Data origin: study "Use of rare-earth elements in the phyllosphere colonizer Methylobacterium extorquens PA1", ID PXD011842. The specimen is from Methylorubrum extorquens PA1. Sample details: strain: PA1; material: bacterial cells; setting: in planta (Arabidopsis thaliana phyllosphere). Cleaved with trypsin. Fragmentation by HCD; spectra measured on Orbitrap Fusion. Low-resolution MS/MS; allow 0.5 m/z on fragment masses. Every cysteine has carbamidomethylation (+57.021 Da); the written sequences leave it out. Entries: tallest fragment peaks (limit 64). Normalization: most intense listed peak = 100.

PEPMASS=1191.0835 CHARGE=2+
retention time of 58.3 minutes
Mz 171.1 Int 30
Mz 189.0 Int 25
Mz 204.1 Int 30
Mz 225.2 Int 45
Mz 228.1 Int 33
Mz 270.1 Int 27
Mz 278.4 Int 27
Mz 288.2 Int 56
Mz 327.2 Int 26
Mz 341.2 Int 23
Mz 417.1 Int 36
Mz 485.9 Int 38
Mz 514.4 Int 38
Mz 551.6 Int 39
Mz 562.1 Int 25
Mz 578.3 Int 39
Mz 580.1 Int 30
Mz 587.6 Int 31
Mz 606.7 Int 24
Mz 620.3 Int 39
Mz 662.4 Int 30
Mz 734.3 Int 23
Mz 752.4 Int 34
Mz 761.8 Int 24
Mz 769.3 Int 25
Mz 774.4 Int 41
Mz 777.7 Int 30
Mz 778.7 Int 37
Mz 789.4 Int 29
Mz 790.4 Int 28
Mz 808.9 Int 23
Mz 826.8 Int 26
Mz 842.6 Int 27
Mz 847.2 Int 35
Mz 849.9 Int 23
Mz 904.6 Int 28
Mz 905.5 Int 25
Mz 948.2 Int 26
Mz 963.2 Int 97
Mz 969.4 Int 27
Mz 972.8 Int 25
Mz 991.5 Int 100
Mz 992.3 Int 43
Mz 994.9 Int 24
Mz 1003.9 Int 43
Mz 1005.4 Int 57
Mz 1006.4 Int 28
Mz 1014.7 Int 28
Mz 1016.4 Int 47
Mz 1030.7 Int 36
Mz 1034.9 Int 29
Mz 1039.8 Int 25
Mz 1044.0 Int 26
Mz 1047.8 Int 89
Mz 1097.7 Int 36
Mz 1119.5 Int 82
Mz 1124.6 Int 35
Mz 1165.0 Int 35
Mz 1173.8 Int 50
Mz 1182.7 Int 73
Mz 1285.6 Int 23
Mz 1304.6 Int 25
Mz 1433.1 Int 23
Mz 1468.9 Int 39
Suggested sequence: STVIGGVNADYSVLTDKDEAGNR
Confidence: fairly high
Calculated monoisotopic mass: 2380.1506 Da
Bonds covered: 8 of 22
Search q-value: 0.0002
Taxon: Methylorubrum extorquens
Neutral mass: 2380.152 Da
Order taken from the database: S1-T2, I4-D10, S12-L14, K17-E19, A20-R23
Fragment annotation: {"171.1": "b2-H2O", "189.0": "b2", "270.1": "b3-H2O", "288.2": "b3", "417.1": "y4", "734.3": "y13++", "789.4": "y7", "904.6": "y8", "1005.4": "y9", "1006.4": "y9 M+1", "1047.8": "y20++", "1304.6": "y12"}